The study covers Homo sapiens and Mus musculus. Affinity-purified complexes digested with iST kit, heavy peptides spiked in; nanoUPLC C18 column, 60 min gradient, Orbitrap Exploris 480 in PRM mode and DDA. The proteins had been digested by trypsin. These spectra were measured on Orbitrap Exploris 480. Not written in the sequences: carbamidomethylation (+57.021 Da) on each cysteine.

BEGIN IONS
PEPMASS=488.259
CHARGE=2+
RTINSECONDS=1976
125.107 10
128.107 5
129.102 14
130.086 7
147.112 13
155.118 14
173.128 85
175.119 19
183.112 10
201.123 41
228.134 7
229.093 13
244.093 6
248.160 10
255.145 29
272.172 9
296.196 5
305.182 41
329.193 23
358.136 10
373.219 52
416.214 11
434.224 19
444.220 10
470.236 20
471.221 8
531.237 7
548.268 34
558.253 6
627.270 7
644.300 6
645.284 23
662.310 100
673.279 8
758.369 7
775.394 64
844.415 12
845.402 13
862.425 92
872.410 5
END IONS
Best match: LSINNEGTK [almost certain]
PTMs: none | Share of listed intensity explained: 75% | Bonds covered: 8 of 8 | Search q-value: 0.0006 | Order taken from the database: none
Identified fragments: 129.102 y1-H2O | 130.086 y1-NH3 | 147.112 y1 | 173.128 a2 | 183.112 b2-H2O | 201.123 b2 | 228.134 internal-IN | 229.093 internal-NN | 244.093 internal-NE | 248.160 y2 | 296.196 b3-H2O | 305.182 y3 | 358.136 internal-NNE | 416.214 y4-H2O | 434.224 y4 | 471.221 internal-INNE | 531.237 y5-NH3 | 548.268 y5 | 644.300 y6-H2O | 645.284 y6-NH3 | 662.310 y6 | 758.369 y7-NH3 | 775.394 y7 | 844.415 y8-H2O | 845.402 y8-NH3 | 862.425 y8